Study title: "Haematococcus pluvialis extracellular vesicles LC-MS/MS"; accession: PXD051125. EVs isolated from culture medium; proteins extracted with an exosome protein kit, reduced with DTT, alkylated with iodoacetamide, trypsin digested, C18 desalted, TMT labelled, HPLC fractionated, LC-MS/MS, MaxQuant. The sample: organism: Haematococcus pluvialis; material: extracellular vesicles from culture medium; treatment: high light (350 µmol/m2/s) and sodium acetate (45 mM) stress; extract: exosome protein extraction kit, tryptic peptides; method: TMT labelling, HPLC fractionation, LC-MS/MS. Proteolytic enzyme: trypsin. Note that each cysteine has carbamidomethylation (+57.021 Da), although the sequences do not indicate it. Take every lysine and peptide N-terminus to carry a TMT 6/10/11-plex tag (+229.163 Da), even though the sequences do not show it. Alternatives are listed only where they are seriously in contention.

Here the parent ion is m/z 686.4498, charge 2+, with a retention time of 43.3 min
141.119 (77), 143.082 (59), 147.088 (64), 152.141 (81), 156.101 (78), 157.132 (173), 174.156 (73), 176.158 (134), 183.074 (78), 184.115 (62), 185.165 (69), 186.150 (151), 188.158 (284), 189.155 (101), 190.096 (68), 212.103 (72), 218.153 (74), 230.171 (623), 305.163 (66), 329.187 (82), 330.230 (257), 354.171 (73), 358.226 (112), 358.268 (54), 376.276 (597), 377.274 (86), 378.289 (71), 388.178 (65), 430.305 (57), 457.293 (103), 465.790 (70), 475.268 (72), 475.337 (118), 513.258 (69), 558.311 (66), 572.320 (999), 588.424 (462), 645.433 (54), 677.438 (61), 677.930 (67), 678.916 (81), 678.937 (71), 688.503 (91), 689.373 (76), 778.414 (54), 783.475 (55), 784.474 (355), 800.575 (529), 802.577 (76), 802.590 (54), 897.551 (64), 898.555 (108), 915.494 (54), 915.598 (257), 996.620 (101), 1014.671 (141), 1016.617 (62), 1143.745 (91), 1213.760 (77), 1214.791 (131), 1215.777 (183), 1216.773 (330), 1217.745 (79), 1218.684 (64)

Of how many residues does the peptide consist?
A total of 8 residues.

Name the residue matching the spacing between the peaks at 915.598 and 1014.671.
They sit 99.073 apart, and that matches valine (V) (residue mass 99.068).

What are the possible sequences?
QVDLVLVK [99%]

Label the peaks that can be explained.
376.28 [y1]; 475.34 [y2]; 588.42 [y3]; 800.58 [y5]; 915.60 [y6]; 1014.67 [y7]; 358.23 [b1]; 457.29 [b2]; 572.32 [b3]; 784.47 [b5]; 897.55 [b6]; 996.62 [b7]; 330.23 [a1]; 677.44 [prec-18^2+]; 677.93 [prec-17^2+]

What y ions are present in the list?
y1, y2, y3, y5, y6 and y7.

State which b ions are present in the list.
b1, b2, b3, b5, b6 and b7.